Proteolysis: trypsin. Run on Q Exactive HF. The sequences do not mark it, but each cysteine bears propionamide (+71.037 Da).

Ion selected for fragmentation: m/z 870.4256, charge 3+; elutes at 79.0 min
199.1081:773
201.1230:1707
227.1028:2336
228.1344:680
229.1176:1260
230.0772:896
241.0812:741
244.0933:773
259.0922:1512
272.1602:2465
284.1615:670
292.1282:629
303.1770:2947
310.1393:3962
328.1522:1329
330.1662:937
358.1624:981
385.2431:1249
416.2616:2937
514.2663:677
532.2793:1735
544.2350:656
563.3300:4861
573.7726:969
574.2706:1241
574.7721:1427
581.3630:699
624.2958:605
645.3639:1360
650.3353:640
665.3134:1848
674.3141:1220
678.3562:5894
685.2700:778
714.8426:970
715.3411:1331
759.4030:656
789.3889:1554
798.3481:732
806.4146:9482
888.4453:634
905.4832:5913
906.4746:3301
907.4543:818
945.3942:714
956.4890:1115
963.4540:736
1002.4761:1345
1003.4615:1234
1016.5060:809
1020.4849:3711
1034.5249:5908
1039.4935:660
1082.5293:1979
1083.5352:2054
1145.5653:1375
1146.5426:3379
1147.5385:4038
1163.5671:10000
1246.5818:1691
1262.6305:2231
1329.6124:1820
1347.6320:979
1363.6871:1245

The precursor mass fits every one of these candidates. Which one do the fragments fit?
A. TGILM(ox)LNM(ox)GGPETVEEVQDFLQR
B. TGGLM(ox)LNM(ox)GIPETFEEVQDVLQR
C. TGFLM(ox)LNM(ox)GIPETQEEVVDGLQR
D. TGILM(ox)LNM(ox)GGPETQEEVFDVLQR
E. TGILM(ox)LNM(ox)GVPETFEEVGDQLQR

A = TGILM(ox)LNM(ox)GGPETVEEVQDFLQR. The counts of b and y ions that match are 20 for A, 7 for B, 2 for C, 14 for D and 9 for E.

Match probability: 0.99
What each peak is:
- y2, 303.1770
- y3, 416.2616
- y4, 563.3300
- y5, 678.3562
- y6, 806.4146
- y7, 905.4832
- y8, 1034.5249
- y9, 1163.5671
- y10, 1262.6305
- y11, 1363.6871
- y18++, 1039.4935
- b3, 272.1602
- b4, 385.2431
- b5, 532.2793
- b6, 645.3639
- b7, 759.4030
- b9, 963.4540
- b10, 1020.4849
- b12, 1246.5818
- b13, 1347.6320
- y6-NH3, 789.3889
- y8-H2O, 1016.5060
- y9-H2O, 1145.5653
- y9-NH3, 1146.5426
- y9-NH3++, 573.7726
- b5-H2O, 514.2663
- b6-CH4SO, 581.3630
- b10-CH4SO, 956.4890
- b10-H2O, 1002.4761
- b10-NH3, 1003.4615
- b13-H2O, 1329.6124
- internal PE-CO, 199.1081
- internal TV, 201.1230
- internal PE, 227.1028
- internal LN, 228.1344
- internal VE, 229.1176
- internal EE-H2O, 241.0812
- internal QD, 244.0933
- internal EE, 259.0922
- internal PET-H2O, 310.1393
- internal PET, 328.1522
- internal ETV, 330.1662
- internal VEE, 358.1624
- y9-NH3++ isotope, 574.2706
- y9-NH3++ 2nd isotope, 574.7721
- y9-NH3 isotope, 1147.5385